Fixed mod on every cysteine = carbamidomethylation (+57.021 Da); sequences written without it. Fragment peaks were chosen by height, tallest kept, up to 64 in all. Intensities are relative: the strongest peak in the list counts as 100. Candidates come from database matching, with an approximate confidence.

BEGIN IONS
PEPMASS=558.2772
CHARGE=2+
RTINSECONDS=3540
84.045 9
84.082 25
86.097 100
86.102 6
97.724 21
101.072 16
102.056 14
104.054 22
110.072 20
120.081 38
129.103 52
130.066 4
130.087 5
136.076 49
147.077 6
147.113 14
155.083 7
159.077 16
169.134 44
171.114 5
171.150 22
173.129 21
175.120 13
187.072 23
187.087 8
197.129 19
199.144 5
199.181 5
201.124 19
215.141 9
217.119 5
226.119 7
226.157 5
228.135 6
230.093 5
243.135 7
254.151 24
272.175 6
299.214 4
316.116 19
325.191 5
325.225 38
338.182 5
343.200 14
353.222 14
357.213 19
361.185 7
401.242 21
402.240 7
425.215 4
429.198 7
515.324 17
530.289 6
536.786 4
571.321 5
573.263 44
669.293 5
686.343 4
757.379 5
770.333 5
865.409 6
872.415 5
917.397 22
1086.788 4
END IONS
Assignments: y1 +R at 175.120, y2 +Y at 338.182, y3 +S at 425.215, y5 +ED at 669.293, y6 +T at 770.333, y7 +F at 917.397, b2 +VV at 199.144, a2 at 171.150, Imm-E-H2O at 84.045, Imm-E at 102.056, Imm-F at 120.081, Imm-Y at 136.076
ID: VVFTEDSYR (prob. 0.99)
Mods: none
Error: +9.3 ppm
Share of listed intensity explained: 19%
Backbone bonds with an ion: 6 of 8
Protein: Uncharacterized protein (NEMVEDRAFT_v1g244133, A7SBH4)
Neutral mass: 1114.540 Da

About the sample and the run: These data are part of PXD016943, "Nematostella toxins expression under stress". The sample was taken from Nematostella vectensis. Three female polyps per tube frozen in liquid nitrogen, lysed in 8 M urea/400 mM ammonium bicarbonate, centrifuged, BCA assay; 10 µg protein analysed by LC-MS/MS on Q Exactive Plus, label-free quantification, technical triplicates. Sample details: material: whole polyps (3 females pooled); strain: North Carolina population; treatment: control (20 °C, normal conditions). The protease here was trypsin. Tandem mass spectra were obtained by HCD.